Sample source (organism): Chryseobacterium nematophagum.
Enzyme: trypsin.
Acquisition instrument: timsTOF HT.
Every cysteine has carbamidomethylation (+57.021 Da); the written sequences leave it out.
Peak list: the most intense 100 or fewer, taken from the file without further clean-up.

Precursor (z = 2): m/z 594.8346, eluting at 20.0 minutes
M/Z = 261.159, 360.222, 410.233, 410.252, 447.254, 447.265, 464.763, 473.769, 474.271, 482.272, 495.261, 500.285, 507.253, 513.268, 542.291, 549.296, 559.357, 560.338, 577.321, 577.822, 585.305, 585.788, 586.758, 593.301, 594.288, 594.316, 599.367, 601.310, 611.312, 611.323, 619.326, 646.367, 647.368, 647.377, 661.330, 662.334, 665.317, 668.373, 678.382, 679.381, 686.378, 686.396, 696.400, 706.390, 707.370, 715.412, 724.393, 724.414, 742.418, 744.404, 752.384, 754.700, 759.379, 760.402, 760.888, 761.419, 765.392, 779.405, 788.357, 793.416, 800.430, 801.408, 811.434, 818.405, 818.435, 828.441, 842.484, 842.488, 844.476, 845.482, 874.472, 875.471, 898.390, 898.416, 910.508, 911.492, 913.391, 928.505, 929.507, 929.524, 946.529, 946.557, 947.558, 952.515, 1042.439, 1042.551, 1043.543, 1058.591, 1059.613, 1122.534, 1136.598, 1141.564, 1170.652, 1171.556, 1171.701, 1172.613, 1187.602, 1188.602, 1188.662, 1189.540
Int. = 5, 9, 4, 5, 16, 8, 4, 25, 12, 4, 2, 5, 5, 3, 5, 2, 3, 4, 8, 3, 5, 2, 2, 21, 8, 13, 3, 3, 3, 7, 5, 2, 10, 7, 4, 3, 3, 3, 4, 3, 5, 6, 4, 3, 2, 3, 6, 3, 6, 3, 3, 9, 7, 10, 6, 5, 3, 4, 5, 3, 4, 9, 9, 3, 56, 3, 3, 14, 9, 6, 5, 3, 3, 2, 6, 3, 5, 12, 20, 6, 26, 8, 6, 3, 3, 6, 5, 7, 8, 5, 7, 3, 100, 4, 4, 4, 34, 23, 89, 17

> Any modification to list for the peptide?
No reportable modification.

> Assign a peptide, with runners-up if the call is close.
EIKGNSISVNK, 0.99

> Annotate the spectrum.
1188.662 is parent, 818.435 is y8, 946.529 is y9, 473.769 is y9++, 929.507 is y9-NH3, 447.254 is y4, 928.505 is b9, 474.271 is y9++ isotope, 647.368 is y6, 801.408 is y8-NH3, 811.434 is b8-H2O, 360.222 is y3, 1059.613 is y10, 724.393 is b7-H2O, 1042.551 is b10, 910.508 is b9-H2O, 761.419 is y7, 542.291 is b5, 261.159 is y2, 800.430 is y8-H2O, 464.763 is b9++, 560.338 is y5, 513.268 is b10-NH3++, 611.312 is b6-H2O

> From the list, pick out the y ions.
y2, y3, y4, y5, y6, y7, y8, y9 and y10.

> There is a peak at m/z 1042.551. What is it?
m/z 1042.551 is assigned as b10, that is, the first 10 residues (EIKGNSISVN), charge 1+.